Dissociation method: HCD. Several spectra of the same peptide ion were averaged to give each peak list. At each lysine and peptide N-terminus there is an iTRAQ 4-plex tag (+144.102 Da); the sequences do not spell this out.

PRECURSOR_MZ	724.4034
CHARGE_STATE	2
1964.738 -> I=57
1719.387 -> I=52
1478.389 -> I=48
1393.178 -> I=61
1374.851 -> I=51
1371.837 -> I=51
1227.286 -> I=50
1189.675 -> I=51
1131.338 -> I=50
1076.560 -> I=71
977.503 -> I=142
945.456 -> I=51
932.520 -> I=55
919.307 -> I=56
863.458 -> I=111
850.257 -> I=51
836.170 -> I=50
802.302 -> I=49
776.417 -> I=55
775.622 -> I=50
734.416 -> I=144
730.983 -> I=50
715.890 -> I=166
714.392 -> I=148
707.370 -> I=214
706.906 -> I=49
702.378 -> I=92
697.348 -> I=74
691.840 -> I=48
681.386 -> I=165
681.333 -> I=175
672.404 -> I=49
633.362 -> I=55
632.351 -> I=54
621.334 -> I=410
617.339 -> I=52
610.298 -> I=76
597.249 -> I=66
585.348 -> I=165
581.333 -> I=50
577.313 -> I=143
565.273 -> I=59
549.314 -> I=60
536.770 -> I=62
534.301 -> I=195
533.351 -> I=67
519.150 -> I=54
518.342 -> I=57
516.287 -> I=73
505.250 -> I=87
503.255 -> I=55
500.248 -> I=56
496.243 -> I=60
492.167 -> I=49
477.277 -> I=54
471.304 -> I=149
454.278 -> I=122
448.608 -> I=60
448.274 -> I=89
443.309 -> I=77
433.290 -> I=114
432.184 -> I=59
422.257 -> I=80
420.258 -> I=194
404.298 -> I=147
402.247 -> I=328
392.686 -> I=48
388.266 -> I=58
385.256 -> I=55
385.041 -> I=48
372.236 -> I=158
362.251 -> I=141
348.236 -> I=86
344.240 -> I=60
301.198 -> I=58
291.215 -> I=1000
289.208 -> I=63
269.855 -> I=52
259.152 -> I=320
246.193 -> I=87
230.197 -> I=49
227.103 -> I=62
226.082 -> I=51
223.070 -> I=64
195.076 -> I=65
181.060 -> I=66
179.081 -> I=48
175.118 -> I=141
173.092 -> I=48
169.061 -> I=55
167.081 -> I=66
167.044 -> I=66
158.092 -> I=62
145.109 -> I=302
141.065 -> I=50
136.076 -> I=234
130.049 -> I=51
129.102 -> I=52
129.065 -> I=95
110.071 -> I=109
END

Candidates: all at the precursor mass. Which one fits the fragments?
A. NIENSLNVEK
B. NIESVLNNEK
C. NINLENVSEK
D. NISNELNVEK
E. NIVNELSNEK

E

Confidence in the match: 0.99
Identified fragments: 291.22 (y1) | 621.33 (y4) | 402.25 (y2-H2O) | 259.15 (b1) | 145.11 (tag ion) | 534.30 (y3) | 420.26 (y2) | 715.89 (precursor-NH3(2+)) | 585.35 (b4) | 372.24 (b2) | 471.30 (b3) | 714.39 (b5) | 734.42 (y5) | 977.50 (y7) | 454.28 (b3-NH3) | 863.46 (y6) | 443.31 (a3) | 516.29 (y3-H2O) | 344.24 (a2)